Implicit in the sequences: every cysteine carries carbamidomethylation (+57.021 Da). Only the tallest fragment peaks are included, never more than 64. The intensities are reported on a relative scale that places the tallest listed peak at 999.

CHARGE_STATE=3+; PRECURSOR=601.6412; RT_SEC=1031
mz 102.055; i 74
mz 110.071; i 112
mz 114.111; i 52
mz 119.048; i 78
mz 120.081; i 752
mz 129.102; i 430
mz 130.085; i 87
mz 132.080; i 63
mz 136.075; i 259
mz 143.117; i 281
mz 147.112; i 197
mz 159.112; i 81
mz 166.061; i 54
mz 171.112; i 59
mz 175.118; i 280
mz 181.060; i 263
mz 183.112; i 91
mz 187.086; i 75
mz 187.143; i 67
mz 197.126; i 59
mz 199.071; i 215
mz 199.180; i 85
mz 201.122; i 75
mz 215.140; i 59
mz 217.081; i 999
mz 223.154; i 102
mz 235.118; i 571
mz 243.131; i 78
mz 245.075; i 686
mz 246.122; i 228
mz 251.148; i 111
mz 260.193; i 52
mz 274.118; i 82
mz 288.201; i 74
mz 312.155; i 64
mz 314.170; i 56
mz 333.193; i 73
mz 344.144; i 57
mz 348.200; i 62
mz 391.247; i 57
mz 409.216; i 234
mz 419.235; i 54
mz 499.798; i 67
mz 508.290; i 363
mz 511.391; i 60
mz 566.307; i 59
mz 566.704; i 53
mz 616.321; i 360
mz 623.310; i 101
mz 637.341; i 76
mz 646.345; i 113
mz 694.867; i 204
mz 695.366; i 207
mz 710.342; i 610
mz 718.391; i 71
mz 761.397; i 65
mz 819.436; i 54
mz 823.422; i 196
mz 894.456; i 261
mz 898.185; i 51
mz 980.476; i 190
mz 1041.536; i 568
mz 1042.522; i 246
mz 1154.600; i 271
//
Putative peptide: N(deam)EVAPHIFAISDVAYR
P(correct): 0.98
Modified residues: deamidation on N1
Formula: C82H123N21O25
Calculated monoisotopic mass: 1801.8999 Da
Precursor mass error: +1.0 ppm
Intensity explained: 69%
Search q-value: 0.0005
From protein: Myosin-2 heavy chain (mhcA, P08799)
Position in protein: 149-164
Protein's organism: Dictyostelium discoideum
Neutral mass: 1801.902 Da
Fragment ions: 175.118 y1, 409.216 y3, 508.290 y4, 623.310 y5, 312.155 y5++, 710.342 y6, 823.422 y7, 894.456 y8, 1041.536 y9, 1154.600 y10, 646.345 y11++, 694.867 y12++, 245.075 b2, 344.144 b3, 980.476 b9, 637.341 y11-H2O++, 217.081 a2, 143.117 internal-VA-CO, 171.112 internal-VA, 183.112 internal-IS-H2O, 201.122 internal-IS, 223.154 internal-HI-CO, 235.118 internal-PH, 251.148 internal-HI, 348.200 internal-PHI, 419.235 internal-APHI, 566.307 internal-PHIFA, 102.055 immonium E, 110.071 immonium H, 120.081 immonium F, 136.075 immonium Y, 695.366 y12++ isotope

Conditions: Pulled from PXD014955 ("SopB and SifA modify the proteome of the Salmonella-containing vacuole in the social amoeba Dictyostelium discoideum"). The study covers Dictyostelium discoideum and Salmonella enterica subsp. enterica serovar Typhimurium str. 14028S. Vacuole-enriched fractions run on NuPAGE 4-12% gel, each lane cut into 10 slices, reduced, alkylated, in-gel trypsin digestion, C18 desalting; nano-LC (EASY-nLC 1000, 15 cm C18, 30 min gradient) on Q Exactive Plus, DDA top-10 HCD. The sample: fraction: gel slice 2. Protease for the digest: trypsin. Peptides were fragmented with HCD.